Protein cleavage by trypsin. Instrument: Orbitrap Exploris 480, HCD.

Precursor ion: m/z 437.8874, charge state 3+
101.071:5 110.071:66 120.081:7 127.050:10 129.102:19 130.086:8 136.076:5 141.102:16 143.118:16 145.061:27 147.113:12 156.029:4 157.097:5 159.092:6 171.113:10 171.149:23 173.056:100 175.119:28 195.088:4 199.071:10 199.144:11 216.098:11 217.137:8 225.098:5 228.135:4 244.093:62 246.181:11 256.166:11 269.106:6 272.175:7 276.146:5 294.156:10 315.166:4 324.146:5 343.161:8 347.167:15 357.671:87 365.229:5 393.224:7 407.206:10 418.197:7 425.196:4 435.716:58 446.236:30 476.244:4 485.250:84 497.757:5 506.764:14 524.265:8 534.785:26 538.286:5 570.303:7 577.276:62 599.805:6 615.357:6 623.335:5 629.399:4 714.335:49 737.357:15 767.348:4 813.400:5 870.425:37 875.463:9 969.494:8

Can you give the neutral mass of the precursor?
Using (m/z − 1.00728) × 3, the mass is 1310.640 Da.

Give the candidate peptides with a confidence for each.
DGAVVGVHMVGDR (confidence 0.99)

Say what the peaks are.
y1 (175.12), y3 (347.17), y4 (446.24), y5 (577.28), y6 (714.34), y6 2+ (357.67), y7 (813.40), y7 2+ (407.21), y8 (870.43), y8 2+ (435.72), y9 (969.49), y9 2+ (485.25), y10 2+ (534.79), y11 2+ (570.30), b2 (173.06), b3 (244.09), b4 (343.16), y9-H2O 2+ (476.24), a2 (145.06), a3 (216.10), a4 (315.17), internal VG-CO (129.10), internal AV-CO (143.12), internal VG (157.10), internal AV (171.11), internal VV-CO (171.15), internal VV (199.14), internal GAV (228.14), internal VVG (256.17), internal HM (269.11), internal GVH (294.16), internal VGVH (393.22), internal GVHM (425.20), imm(H) (110.07)

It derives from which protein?
Dihydrolipoyl dehydrogenase (lpdA, D6AXU6, Streptomyces albidoflavus), residues 399 to 411.